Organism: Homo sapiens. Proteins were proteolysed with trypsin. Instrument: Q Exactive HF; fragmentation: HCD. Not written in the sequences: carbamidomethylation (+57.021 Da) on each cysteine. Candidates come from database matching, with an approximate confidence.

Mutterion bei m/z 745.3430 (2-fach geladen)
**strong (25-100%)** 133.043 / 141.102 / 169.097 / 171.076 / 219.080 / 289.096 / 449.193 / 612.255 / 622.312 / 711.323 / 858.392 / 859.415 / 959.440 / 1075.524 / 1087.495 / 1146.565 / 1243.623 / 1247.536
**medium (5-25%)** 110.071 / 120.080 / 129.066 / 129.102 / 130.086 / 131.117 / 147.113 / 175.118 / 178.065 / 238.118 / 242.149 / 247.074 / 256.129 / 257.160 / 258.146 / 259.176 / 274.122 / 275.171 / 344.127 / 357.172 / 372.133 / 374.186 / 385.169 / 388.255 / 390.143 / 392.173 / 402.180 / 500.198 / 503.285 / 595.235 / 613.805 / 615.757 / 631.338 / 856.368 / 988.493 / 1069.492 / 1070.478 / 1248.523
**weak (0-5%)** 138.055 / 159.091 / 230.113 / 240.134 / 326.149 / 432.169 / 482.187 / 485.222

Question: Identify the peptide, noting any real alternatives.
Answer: DMPASEDLQDLQK
Reliability: firm
Could also be: none

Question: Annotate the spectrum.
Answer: [(129.102, "y1-H2O"), (130.086, "y1-NH3"), (147.113, "y1"), (219.080, "a2"), (238.118, "int PAS-H2O"), (247.074, "b2"), (256.129, "int PAS"), (257.160, "y2-H2O"), (258.146, "y2-NH3"), (275.171, "y2"), (344.127, "b3"), (385.169, "int PASE"), (388.255, "y3"), (500.198, "int PASED"), (503.285, "y4"), (622.312, "y11++"), (631.338, "y5"), (988.493, "y8"), (1075.524, "y9"), (1146.565, "y10"), (1243.623, "y11")]

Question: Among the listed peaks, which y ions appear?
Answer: y1, y2, y3, y4, y5, y8, y9, y10 and y11.

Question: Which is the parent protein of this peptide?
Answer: Selenoprotein P (SELENOP, P49908), residues 262 to 274.

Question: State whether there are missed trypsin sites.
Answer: No site was missed.

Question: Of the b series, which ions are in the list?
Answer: b2 and b3.